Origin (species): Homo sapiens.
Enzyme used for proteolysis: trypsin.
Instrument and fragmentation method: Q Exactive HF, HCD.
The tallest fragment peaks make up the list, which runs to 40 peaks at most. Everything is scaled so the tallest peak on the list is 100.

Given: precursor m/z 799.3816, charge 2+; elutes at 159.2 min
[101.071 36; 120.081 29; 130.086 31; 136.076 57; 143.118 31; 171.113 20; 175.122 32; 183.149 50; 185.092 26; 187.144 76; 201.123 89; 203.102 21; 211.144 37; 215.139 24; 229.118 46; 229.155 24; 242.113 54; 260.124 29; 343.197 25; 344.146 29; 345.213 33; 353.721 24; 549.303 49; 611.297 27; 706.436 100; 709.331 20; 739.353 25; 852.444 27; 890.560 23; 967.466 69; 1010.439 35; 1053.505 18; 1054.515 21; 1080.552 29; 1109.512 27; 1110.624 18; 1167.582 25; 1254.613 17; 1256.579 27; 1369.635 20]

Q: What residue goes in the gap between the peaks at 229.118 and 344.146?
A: The interval measures 115.028 and matches asparagine (N) with deamidation, residue mass 115.027.

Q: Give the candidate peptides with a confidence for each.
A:
* DLN(+0.98)SSIDLQSFMAR (99%)

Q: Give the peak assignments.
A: 101.071 (Q immonium); 120.081 (F immonium); 175.122 (y1); 201.123 (a2); 229.118 (b2); 344.146 (b3); 611.297 (y5); 739.353 (y6); 852.444 (y7); 967.466 (y8); 1080.552 (y9); 1167.582 (y10); 1254.613 (y11); 1369.635 (y12)

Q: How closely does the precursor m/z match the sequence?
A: That is an error of +2.0 ppm, since the calculated m/z is 799.3800.

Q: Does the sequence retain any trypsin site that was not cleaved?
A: No missed sites.

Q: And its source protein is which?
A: Ras/Rap GTPase-activating protein SynGAP (SYNGAP1, Q96PV0), residues 762 to 775.